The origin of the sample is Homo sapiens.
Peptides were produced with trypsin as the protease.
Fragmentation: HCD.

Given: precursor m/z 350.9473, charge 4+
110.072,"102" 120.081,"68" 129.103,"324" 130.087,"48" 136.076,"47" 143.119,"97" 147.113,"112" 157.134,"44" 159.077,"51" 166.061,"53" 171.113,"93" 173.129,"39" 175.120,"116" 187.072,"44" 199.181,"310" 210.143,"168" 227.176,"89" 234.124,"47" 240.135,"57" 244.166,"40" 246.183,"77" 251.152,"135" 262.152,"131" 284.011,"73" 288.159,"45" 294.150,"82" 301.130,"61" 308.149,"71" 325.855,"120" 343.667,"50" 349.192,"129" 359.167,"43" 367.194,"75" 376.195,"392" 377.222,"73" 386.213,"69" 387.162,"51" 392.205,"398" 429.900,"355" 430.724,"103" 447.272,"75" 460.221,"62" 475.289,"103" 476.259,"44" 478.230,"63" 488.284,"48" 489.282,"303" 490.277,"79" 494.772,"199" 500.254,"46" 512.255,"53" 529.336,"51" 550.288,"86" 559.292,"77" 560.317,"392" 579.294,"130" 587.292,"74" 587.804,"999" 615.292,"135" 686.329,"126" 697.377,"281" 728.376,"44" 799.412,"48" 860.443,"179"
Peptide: IIGEKYHALNSR - 99%
Mods: none | Error: +2.1 ppm | Bond coverage: 11 of 11 | Protein's organism: Homo sapiens
Peak annotations: {"y1 +R": 175.120, "y2 +S": 262.152, "y3 +N": 376.195, "y4 +L": 489.282, "y5 +A": 560.317, "y6 +H": 697.377, "y6++": 349.192, "y7 +Y": 860.443, "y7++": 430.724, "y8++ +K": 494.772, "y9++ +E": 559.292, "y10++ +G": 587.804, "y10+++": 392.205, "y11+++ +I": 429.900, "b2 +II": 227.176, "y3-NH3": 359.167, "y9-H2O++": 550.288, "y10-NH3++": 579.294, "a2": 199.181, "internal IG-CO": 143.119, "internal GE-CO": 159.077, "internal IG": 171.113, "internal GE": 187.072, "internal YH": 301.130, "internal GEKY": 478.230, "imm(H)": 110.072, "imm(Y)": 136.076}